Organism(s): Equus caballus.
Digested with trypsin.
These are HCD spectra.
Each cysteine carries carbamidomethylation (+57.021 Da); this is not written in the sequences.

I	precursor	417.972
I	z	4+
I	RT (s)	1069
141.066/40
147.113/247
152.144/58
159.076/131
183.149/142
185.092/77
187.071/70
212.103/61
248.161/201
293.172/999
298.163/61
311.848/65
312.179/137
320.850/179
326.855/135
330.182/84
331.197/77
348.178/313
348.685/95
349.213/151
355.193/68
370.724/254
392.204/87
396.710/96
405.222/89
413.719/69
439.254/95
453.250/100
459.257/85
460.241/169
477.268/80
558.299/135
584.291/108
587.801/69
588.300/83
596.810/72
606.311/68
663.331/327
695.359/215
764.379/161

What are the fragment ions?
141.066: internal-TG-H2O
147.113: y1
159.076: internal-TG
187.071: internal-GE
248.161: y2
331.197: y3-H2O
349.213: y3
355.193: b10+++
396.710: b7++
413.719: precursor-NH3++++
453.250: b8++
459.257: y4-H2O
460.241: y4-NH3
477.268: y4
587.801: b11-H2O++
588.300: y5-H2O
596.810: b11++
606.311: y5
663.331: y6
695.359: b6
764.379: y7

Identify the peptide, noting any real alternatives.
HGRESKPLTGEQTTK, probability 99%

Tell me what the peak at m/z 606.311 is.
At m/z 606.311 the ion is y5, which denotes the last 5 residues (EQTTK), charge 1+.

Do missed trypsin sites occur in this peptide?
The enzyme failed to cut after R3, giving a count of 1.